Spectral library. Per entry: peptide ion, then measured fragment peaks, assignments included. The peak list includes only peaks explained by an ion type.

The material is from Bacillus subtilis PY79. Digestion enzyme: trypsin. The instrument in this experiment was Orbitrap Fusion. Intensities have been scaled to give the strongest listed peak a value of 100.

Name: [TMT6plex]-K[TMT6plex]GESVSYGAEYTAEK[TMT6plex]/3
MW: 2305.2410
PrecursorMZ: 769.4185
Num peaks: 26
136.076 18 Y immonium
230.171 68 whole tag
376.277 46 y1
387.251 18 b3++
505.320 25 y2
576.357 35 y3
587.431 7 b1
605.349 13 b7++
677.405 38 y4
745.499 15 a3
773.490 9 b3
832.531 31 a4
840.468 25 y5
860.523 45 b4
931.600 52 a5
959.595 39 b5
969.511 13 y6
1018.631 25 a6
1028.617 25 b6-H2O
1046.627 78 b6
1097.570 15 y8
1191.670 13 b7-H2O
1266.709 100 b8
1337.748 33 b9
1466.790 44 b10
1712.892 6 b12-H2O
Confidence: confident, 99%

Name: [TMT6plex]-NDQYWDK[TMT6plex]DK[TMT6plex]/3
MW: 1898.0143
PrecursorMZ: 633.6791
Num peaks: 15
101.071 6 Q immonium
136.076 9 Y immonium
230.171 100 whole tag
344.214 6 b1
376.277 48 y1
459.241 27 b2
491.304 5 y2
587.301 10 b3
750.364 8 b4
848.563 23 y3
936.444 4 b5
1051.471 18 b6
1312.734 7 y6
1440.793 10 y7
1523.757 12 b8
Confidence: confident, 99%

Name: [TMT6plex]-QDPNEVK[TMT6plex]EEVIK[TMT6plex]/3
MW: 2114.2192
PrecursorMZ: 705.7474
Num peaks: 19
230.171 100 whole tag
330.235 6 a1
358.230 9 b1
376.277 59 y1
473.257 53 b2
489.361 11 y2
588.431 5 y3
602.386 6 y6++
651.926 6 y7++
717.472 9 y4
764.411 12 b9++
813.397 8 b5
813.944 6 b10++
846.518 11 y5
1252.698 18 b7-NH3
1269.724 8 b7
1398.780 5 b8
1642.983 80 y10
1757.996 12 y11
Confidence: confident, 99%

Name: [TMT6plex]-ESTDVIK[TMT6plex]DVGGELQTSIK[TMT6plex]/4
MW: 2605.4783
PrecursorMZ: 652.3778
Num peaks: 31
101.071 2 Q immonium
102.055 3 E immonium
230.171 29 whole tag
244.093 3 internal GGE
343.162 3 internal VGGE
359.214 3 b1
376.277 64 y1
473.293 4 internal K[TMT6plex]D
489.361 25 y2
576.394 23 y3
586.378 5 internal IK[TMT6plex]D
662.322 22 b4
677.442 24 y4
761.390 14 b5
787.485 4 y5-H2O
788.474 6 y5-NH3
805.502 4 y5
874.474 4 b6
1231.737 22 b7
1346.755 80 b8
1417.832 4 a9
1445.830 23 b9
1502.851 15 b10
1531.881 4 a11
1559.873 34 b11
1660.920 45 a12
1670.901 2 b12-H2O
1688.915 100 b12
1774.003 9 a13
1802.001 16 b13
1930.057 7 b14
Confidence: confident, 99%